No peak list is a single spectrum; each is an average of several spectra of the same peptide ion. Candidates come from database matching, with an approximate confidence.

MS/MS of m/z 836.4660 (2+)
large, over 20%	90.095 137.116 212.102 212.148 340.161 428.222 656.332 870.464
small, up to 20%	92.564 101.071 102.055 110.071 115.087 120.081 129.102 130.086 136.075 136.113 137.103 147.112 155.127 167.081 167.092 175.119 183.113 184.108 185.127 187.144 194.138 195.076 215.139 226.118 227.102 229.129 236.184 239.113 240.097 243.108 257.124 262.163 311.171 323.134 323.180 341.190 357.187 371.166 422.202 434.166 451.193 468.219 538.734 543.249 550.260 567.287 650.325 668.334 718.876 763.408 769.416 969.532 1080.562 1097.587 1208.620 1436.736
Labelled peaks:
y1-H2O 137.116
y2 212.148
y8 870.464
y4 428.222
internal PNQ 340.161
y6 656.332
y5 543.249
internal PNQQ 468.219
y9 969.532
internal PNQQV 567.287
y1 155.127
y7 769.416
imm. Q 101.071
y2-H2O 194.138
y3-H2O 323.180
y3 341.190
y10 1097.587
y13 1436.736
y13^2 718.876
internal PNQQVT 668.334
y10-NH3 1080.562
internal NQQ 371.166
imm. E 102.055
b2 236.184
y11-NH3 1208.620
Call: VK(+8)PNQQVTIIDSEGK(+8) - 99%
Elemental formula: C59[13C]12H122N16[15N]4O25
Share of listed intensity explained: 59%
Cleavages seen: 11 of 14
Protein match: Large ribosomal subunit assembly factor BipA (bipA, P0DTT0)
Location: 231-245
Protein's organism: Escherichia coli
Stretches of unproven order: V1-K2, P3-Q5

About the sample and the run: Source organism: Escherichia coli. Precursor fragmentation: HCD.